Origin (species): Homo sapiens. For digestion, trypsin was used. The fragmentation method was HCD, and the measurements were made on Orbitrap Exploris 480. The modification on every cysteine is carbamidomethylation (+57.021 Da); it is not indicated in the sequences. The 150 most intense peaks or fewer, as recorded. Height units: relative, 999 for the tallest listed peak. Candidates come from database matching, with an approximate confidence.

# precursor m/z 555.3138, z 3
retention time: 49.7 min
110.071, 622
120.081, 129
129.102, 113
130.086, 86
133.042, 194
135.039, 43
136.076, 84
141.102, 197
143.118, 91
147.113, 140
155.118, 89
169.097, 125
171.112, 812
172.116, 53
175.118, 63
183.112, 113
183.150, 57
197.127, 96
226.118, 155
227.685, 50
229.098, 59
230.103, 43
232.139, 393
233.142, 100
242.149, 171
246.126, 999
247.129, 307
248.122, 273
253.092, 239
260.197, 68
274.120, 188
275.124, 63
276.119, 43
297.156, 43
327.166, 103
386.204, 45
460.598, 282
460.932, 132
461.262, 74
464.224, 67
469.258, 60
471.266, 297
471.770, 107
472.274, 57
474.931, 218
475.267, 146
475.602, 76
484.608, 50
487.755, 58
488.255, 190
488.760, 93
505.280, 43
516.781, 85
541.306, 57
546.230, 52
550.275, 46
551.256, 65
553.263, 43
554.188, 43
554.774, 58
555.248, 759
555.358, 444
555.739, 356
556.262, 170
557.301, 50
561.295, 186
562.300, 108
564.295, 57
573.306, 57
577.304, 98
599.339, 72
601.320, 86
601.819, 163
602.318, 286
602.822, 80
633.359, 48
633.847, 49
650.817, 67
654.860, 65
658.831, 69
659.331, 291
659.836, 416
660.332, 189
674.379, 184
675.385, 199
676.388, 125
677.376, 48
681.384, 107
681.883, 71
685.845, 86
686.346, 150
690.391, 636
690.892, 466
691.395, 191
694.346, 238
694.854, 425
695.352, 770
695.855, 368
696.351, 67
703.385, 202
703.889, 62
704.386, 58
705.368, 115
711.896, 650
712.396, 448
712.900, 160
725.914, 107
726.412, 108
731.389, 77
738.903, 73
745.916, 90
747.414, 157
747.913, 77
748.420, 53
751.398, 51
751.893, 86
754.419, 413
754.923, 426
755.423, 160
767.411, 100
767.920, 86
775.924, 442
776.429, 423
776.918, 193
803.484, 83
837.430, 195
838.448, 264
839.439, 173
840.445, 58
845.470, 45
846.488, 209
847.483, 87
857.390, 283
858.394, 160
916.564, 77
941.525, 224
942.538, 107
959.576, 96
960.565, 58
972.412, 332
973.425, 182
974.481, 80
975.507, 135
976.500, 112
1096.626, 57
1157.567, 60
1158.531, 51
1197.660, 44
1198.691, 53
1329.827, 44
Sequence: LGAPQTHLGLK[+43.0058]NMIK (0.80) or other (0.20)
Observed mass: 1662.920 Da
Identified fragments: b(2) (171.112); y(12)(2+) (711.896); immonium H (110.071); y(12)(2+)+i (712.396); y(14)(2+) (775.924); y(14)(2+)+i (776.429); y(12)(3+) (474.931); y(7) (846.488); y(12)-NH3(2+) (703.385); y(4)-NH3 (488.255); b(3) (242.149); y(12)(2+)+2i (712.900); y(13)(2+) (747.414); internal-GAP (226.118); y(12)(3+)+i (475.267); y(1) (147.113); b(7) (705.368); y(1)-H2O (129.102); internal-PQT (327.166); y(14)-NH3(2+) (767.411); internal-PQTHL (577.304); y(8) (959.576); a(2) (143.118); y(1)-NH3 (130.086); y(14)-NH3(2+)+i (767.920); y(13)(2+)+i (747.913); y(12)(3+)+2i (475.602); y(13)-NH3(2+) (738.903); y(10)(2+) (599.339); y(2) (260.197); internal-PQTH (464.224); y(11)-NH3(2+) (654.860); y(12)-NH3(2+)+i (703.889); y(12)-NH3(2+)+2i (704.386); y(9) (1096.626); y(13)(2+)+2i (748.420); b(2)+i (172.116); a(7) (677.376); y(10) (1197.660); y(4) (505.280); internal-APQ (297.156)